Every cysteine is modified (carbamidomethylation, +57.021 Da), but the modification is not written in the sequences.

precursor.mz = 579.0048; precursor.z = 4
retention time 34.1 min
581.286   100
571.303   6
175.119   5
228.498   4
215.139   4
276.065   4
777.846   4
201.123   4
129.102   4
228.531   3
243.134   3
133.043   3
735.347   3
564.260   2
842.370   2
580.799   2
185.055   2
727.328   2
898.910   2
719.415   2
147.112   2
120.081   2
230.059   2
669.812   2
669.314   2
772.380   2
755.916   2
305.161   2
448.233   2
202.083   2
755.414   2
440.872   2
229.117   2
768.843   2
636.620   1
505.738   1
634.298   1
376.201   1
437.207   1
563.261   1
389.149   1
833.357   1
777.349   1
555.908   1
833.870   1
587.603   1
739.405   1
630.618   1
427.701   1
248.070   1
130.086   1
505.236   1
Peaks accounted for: 133.043 a1; 175.119 y1; 248.070 a2; 276.065 b2; 389.149 b3; 427.701 y7-18^2+; 448.233 y3; 505.236 y8^2+; 563.261 y4; 634.298 y5; 669.314 y11^2+; 669.812 y11^2+ iso1; 735.347 y6; 777.349 y13^2+; 833.357 y14-17^2+
Ranked matches: {"CDLELETN[Deamidated]GRDHHTADLCR": "40%", "anything else": "60%"}

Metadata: This sample is of Homo sapiens origin. The sample: strain: A549; material: cells. The protease used was trypsin. MS/MS on Orbitrap Exploris 480, fragmentation by HCD.